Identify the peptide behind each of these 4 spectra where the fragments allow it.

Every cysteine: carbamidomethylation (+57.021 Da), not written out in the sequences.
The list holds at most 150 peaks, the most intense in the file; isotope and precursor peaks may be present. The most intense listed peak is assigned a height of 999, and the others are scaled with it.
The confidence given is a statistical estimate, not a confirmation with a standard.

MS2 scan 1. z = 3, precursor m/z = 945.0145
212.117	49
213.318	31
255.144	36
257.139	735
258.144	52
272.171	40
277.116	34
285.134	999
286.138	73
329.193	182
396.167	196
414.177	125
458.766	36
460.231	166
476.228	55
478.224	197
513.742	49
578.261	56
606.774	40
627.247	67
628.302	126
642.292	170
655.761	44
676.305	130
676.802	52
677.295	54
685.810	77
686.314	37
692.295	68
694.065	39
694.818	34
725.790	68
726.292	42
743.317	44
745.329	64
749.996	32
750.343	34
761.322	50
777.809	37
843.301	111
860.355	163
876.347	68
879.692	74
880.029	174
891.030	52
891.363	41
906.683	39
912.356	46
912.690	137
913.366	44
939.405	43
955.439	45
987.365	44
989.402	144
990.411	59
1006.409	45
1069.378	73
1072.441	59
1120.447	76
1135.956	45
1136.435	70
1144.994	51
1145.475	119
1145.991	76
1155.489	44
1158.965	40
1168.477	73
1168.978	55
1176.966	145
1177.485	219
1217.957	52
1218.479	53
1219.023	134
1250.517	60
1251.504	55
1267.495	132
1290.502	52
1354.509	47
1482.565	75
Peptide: HFESTGRAS[Phospho]AEGASMM[Oxidation]EDS[Phospho]SEMGPR
P(correct): 50%
Alternatives: HFES[Phospho]TGRASAEGASMM[Oxidation]EDS[Phospho]SEMGPR (35%); HFEST[Phospho]GRASAEGASMM[Oxidation]EDS[Phospho]SEMGPR (10%)
What each peak is (top candidate): y2-NH3 at 255.144 | a2 at 257.139 | a2 isotope at 258.144 | y2 at 272.171 | int FE at 277.116 | b2 at 285.134 | b2 isotope at 286.138 | y3 at 329.193 | b3-H2O at 396.167 | b3 at 414.177 | y4 at 460.231 | b9-H3PO4++ at 478.224 | b10-H3PO4++ at 513.742 | b11-H3PO4++ at 578.261 | b12-H3PO4++ at 606.774 | b11++ at 627.247 | b13-H3PO4++ at 642.292 | b12++ at 655.761 | y6 at 676.305 | b14-H3PO4++ at 685.810 | b14-H3PO4++ isotope at 686.314 | b14-H2O++ at 725.790 | b14-H2O++ isotope at 726.292 | y7-H3PO4 at 745.329 | y7 at 843.301 | y8-H3PO4 at 860.355 | p-H3PO4+++ at 912.356 | p-H3PO4+++ isotope at 912.690 | b9-H3PO4 at 955.439 | y9-H3PO4 at 989.402 | y9-H3PO4 isotope at 990.411 | y10-H3PO4 at 1136.435 | y12-H3PO4 at 1354.509 | y14-H3PO4 at 1482.565

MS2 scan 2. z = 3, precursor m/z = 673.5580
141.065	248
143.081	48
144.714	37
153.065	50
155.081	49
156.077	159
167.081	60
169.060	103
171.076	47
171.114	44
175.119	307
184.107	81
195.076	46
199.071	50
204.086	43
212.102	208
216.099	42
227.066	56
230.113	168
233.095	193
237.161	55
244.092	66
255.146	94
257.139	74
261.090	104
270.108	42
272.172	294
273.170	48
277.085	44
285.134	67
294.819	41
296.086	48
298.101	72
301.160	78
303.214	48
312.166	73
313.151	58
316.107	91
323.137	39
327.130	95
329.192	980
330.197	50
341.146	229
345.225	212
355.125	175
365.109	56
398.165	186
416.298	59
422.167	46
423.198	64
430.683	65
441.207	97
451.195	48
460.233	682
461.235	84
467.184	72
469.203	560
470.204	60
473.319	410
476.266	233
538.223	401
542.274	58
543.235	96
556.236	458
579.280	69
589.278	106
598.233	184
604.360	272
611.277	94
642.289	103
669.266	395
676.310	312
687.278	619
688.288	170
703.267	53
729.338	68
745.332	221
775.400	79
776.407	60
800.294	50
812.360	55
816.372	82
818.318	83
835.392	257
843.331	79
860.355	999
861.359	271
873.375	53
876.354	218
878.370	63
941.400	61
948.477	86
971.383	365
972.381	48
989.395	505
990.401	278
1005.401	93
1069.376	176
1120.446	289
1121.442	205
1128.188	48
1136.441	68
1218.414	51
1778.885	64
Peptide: AS[Phospho]AEGASM[Oxidation]MEDS[Phospho]SEMGPR
P(correct): 65%
Alternatives: ASAEGAS[Phospho]M[Oxidation]MEDS[Phospho]SEMGPR (20%); AS[Phospho]AEGASMM[Oxidation]EDS[Phospho]SEMGPR (10%)
What each peak is (top candidate): b2-H3PO4 at 141.065 | int GP at 155.081 | y1 at 175.119 | b3-H3PO4 at 212.102 | int GAS at 216.099 | int ME-CO at 233.095 | y2-NH3 at 255.146 | int ME at 261.090 | y2 at 272.172 | y3-NH3 at 312.166 | y3 at 329.192 | y3 isotope at 330.197 | b4-H3PO4 at 341.146 | b5-H3PO4 at 398.165 | y8-H3PO4++ at 430.683 | y4 at 460.233 | y4 isotope at 461.235 | b6-H3PO4 at 469.203 | b6-H3PO4 isotope at 470.204 | b7-H3PO4 at 556.236 | y5 at 589.278 | y6 at 676.310 | b8-H3PO4 at 703.267 | y7-H3PO4 at 745.332 | y8-H3PO4 at 860.355 | y8-H3PO4 isotope at 861.359 | y9-H3PO4 at 989.395 | y9-H3PO4 isotope at 990.401 | y9-H2O at 1069.376 | y10-H3PO4 at 1120.446 | y10-H3PO4 isotope at 1121.442 | y10 at 1218.414

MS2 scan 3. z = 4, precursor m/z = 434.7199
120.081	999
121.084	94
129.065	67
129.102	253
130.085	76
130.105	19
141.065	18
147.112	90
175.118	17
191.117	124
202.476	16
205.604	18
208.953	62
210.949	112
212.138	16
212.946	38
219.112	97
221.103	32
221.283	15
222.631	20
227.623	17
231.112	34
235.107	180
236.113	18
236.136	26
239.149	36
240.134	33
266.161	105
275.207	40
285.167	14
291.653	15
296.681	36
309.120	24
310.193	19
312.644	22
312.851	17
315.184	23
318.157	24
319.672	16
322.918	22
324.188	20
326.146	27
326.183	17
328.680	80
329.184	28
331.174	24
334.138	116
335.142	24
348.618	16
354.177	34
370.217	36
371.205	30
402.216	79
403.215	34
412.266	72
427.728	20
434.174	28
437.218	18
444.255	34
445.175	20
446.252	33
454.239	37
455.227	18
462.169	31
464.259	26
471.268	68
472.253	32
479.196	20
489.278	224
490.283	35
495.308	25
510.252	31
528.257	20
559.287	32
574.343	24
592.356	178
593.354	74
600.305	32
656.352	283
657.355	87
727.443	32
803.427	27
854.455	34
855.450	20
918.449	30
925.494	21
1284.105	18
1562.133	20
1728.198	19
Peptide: KQNTQFADFPM[Oxidation]HKK
P(correct): 99%
Cleavages seen: 9 of 13
What each peak is: b2-H2O++ at 120.081 | y1-H2O at 129.102 | y1-NH3 at 130.085 | y1-H2O isotope at 130.105 | y1 at 147.112 | int FA-CO at 191.117 | int FA at 219.112 | b4-H2O++ at 227.623 | b2-H2O at 239.149 | b2-NH3 at 240.134 | int HK at 266.161 | y2 at 275.207 | b5-H2O++ at 291.653 | y5-CH4SO++ at 296.681 | y5++ at 328.680 | y5++ isotope at 329.184 | int FAD at 334.138 | int FAD isotope at 335.142 | b3-NH3 at 354.177 | y6-CH4SO++ at 370.217 | b3 at 371.205 | y6++ at 402.216 | y3 at 412.266 | a4 at 444.255 | b4-H2O at 454.239 | b4-NH3 at 455.227 | b4 at 472.253 | y4-CH4SO at 495.308 | int PM[Oxidation]HK at 510.252 | y5-CH4SO at 592.356 | y5-CH4SO isotope at 593.354 | b5 at 600.305 | y5 at 656.352 | y5 isotope at 657.355 | y6 at 803.427 | y7-CH4SO at 854.455 | y7-CH4SO isotope at 855.450 | y7 at 918.449 | y8-CH4SO at 925.494

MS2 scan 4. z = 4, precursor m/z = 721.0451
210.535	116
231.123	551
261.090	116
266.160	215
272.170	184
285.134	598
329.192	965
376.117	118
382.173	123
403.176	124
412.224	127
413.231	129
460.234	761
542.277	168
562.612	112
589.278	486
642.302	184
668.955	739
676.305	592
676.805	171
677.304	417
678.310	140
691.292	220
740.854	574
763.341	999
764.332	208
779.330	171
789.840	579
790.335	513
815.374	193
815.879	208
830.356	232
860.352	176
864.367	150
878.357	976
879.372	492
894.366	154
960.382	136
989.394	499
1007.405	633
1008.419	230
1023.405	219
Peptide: KHFES[Phospho]TGRASAEGASMM[Oxidation]EDSSEMGPR
P(correct): 95%
Cleavages seen: 14 of 25
What each peak is: int EM at 261.090 | b2 at 266.160 | y2 at 272.170 | int HF at 285.134 | y3 at 329.192 | y7++ at 382.173 | b3 at 413.231 | y4 at 460.234 | b4 at 542.277 | y5 at 589.278 | b12-H3PO4++ at 642.302 | y6 at 676.305 | y6 isotope at 677.304 | y6 2nd isotope at 678.310 | b12++ at 691.292 | y7 at 763.341 | y7 isotope at 764.332 | b15-H2O++ at 789.840 | b15-H2O++ isotope at 790.335 | b16-H3PO4++ at 815.374 | b16-H3PO4++ isotope at 815.879 | y8-H2O at 860.352 | b16++ at 864.367 | y8 at 878.357 | y8 isotope at 879.372 | y17++ at 894.366 | y9-H2O at 989.394 | y9 at 1007.405 | y9 isotope at 1008.419

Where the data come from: Species sampled: Xenopus tropicalis. The data come from LTQ Orbitrap Elite.